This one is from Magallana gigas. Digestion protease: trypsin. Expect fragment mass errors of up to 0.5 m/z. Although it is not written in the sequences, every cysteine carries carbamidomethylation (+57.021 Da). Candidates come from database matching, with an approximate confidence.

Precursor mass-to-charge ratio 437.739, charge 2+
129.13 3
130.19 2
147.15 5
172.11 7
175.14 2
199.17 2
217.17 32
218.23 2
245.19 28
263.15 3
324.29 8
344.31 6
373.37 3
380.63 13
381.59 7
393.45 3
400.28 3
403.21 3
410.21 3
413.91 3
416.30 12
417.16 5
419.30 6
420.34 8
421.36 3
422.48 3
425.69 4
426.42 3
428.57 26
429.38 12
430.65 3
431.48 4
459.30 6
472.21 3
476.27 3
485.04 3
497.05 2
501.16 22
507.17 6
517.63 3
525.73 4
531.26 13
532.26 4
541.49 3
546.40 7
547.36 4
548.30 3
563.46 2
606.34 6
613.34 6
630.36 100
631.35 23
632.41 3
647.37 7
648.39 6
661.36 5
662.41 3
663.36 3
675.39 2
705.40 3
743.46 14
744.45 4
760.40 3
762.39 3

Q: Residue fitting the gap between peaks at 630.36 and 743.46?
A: Gap: 113.10 | Match: leucine or isoleucine (L/I) | Residue mass: 113.08

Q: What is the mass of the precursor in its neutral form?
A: Evaluating 2 × (m/z − 1.00728) gives 873.463 Da.

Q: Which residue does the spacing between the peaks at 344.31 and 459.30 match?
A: With a residue mass of 115.03, aspartate (D) matches the gap of 114.99.

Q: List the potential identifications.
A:
- MLVDPTAK [99%]

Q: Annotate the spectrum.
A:
y1+ +K 147.15
y2+ +A 218.23
y4+ +PT 416.30
y5+ +D 531.26
y6+ +V 630.36
y7+ +L 743.46
b2+ +ML 245.19
b3+ +V 344.31
b4+ +D 459.30
y1-H2O+ 129.13
y6-NH3+ 613.34
a2+ 217.17
p-H2O++ 428.57
y5+ isotope 532.26
y6+ isotope 631.35
y7+ isotope 744.45

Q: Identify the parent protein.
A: Very long-chain specific acyl-CoA dehydrogenase, mitochondrial (A0A8W8IL55), residues 79 to 86.